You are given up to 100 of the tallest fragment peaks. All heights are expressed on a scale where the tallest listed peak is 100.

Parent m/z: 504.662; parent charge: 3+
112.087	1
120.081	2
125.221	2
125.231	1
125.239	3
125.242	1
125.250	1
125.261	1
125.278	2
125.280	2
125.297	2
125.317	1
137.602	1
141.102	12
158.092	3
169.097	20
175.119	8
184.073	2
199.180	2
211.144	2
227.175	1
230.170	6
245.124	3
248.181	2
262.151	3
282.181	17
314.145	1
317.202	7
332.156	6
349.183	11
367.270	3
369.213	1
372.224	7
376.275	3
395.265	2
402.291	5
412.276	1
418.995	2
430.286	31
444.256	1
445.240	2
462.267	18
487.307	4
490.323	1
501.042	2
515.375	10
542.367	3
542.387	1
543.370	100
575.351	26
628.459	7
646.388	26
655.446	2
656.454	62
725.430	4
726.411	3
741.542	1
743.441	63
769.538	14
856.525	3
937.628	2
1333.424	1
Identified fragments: 175.119 y1 +R | 262.151 y2 +S | 349.183 y3 +S | 462.267 y4 +I | 575.351 y5 +L | 646.388 y6 +A | 743.441 y7 +P | 372.224 y7^2 | 856.525 y8 +L | 317.202 b1 +[+229.1629]-S | 430.286 b2 +L | 543.370 b3 +L | 656.454 b4 +I | 769.538 b5 +L | 937.628 b7 +PA | 158.092 y1-NH3 | 245.124 y2-NH3 | 332.156 y3-NH3 | 444.256 y4-H2O | 445.240 y4-NH3 | 725.430 y7-H2O | 726.411 y7-NH3 | 412.276 b2-H2O | 402.291 a2 | 515.375 a3 | 628.459 a4 | 741.542 a5 | 141.102 int PA-CO | 169.097 int PA | 199.180 int LL-CO | 211.144 int LP | 227.175 int LL | 282.181 int LPA | 395.265 int ILPA | 112.087 immonium R-NH3 | 230.170 cleaved tag
Hits:
1) [+229.1629]-SLLILPALISSR, confident
Elemental formula: C67[13C]4H127N16[15N]O18
Calculated mass: 1510.9650 Da
Intensity explained: 91%
Bonds covered: 11 of 11
Order not shown by the fragments: none

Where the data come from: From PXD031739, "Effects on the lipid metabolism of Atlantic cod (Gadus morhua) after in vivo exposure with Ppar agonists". Species: Gadus morhua. Recorded for this sample: material: liver. Digestion was done with trypsin. These are HCD spectra acquired on Q Exactive.